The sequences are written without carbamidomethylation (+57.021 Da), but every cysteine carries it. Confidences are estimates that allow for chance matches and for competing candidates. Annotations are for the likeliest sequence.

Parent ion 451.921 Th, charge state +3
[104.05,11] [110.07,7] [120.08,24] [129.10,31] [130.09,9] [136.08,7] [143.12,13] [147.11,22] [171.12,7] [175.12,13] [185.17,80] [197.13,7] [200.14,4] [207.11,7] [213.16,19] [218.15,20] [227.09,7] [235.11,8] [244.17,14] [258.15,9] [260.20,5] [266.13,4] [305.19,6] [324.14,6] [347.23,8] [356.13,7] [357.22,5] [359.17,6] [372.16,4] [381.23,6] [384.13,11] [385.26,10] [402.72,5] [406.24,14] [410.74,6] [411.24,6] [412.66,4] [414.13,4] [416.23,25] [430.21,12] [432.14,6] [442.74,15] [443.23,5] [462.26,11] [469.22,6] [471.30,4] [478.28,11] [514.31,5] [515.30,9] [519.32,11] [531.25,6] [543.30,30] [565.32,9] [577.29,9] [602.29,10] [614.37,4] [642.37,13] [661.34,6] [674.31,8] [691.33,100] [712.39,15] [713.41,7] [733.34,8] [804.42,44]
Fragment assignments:
y(1)	147.11
y(2)	244.17
y(3)	381.23
y(4)	478.28
y(5)	565.32
y(6)	712.39
y(7)^2	406.24
b(3)	359.17
b(4)	430.21
b(5)	543.30
b(6)	642.37
y(1)-H2O	129.10
y(1)-NH3	130.09
a(5)	515.30
a(6)	614.37
immonium H	110.07
immonium F	120.08
Ranked matches:
  SRN(+0.98)AIVFSPHPK (prob. 0.98)
Formula: C61H96N18O17
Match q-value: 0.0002
Residues the ladder does not order: S1-N3

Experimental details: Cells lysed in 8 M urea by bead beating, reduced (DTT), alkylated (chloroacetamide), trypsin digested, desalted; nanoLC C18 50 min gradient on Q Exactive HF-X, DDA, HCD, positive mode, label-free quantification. Experimental condition: material: bacterial cells; medium: meat simulation medium; time: exponential growth phase. Enzyme: trypsin. Acquisition: HCD on Q Exactive HF-X.